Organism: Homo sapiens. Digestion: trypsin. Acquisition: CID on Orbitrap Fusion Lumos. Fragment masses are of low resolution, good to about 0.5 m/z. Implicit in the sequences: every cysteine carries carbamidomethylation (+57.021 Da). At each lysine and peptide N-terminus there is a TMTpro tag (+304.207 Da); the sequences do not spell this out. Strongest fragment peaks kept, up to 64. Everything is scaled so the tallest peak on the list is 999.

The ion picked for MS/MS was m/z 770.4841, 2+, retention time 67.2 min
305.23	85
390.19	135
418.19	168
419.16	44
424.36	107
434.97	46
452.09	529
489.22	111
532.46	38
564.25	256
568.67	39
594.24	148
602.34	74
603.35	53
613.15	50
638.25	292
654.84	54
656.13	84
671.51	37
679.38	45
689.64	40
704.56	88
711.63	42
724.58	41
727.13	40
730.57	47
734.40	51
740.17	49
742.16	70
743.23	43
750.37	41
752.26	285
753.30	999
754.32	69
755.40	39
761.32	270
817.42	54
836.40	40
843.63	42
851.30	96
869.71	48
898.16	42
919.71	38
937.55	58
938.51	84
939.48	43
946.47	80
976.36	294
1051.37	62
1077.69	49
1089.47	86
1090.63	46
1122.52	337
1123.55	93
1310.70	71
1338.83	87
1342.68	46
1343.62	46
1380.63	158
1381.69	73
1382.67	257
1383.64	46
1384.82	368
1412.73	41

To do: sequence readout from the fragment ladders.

Precursor: m/z 770.4841; charge: 2+; neutral mass: 1538.954 Da.

y series | from C-terminus | start H2O + H+ (19.018):
y2 564.25: +545.23 = a gap, perhaps K(+304.21) + L/I
y3 679.38: +115.13 = D
y5 851.30: +171.92 = a gap, perhaps A + T, or D + G
y6 938.51: +87.21 = S
y8 1122.52: +184.01 = a gap, perhaps A + L/I, or P + S
What is left from the last y ion to MH+: 417.44 = L/I with the terminal +304.21

In the b series, reading runs from the N-terminus and begins at a proton (1.007):
b1 418.19: +417.18 = L/I with the terminal +304.21
b2 489.22: +71.03 = A
b3 602.34: +113.12 = L/I
b(n) 976.36: +374.02 = an unread stretch
b(n) 1089.47: +113.11 = L/I
Delta mass, final b ion to full peptide (MH+ minus water): 432.48 = K(+304.21)

Partial sequence: LALS[gap 171.92]DLK. Mass does not tell L from I, so L stands for either.

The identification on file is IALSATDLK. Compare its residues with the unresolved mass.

171.92 = AT (calculated 172.085)
Its calculated mass is 1538.953 Da, and the precursor gives 1538.954.

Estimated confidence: 99%
Interpreted peaks: 390.19 = a1, 418.19 = b1, 419.16 = b1 iso1, 489.22 = b2, 564.25 = y2, 602.34 = b3, 679.38 = y3, 761.32 = p-H2O^2+, 851.30 = y5, 938.51 = y6, 939.48 = y6 iso1, 976.36 = b7, 1089.47 = b8, 1090.63 = b8 iso1, 1122.52 = y8, 1123.55 = y8 iso1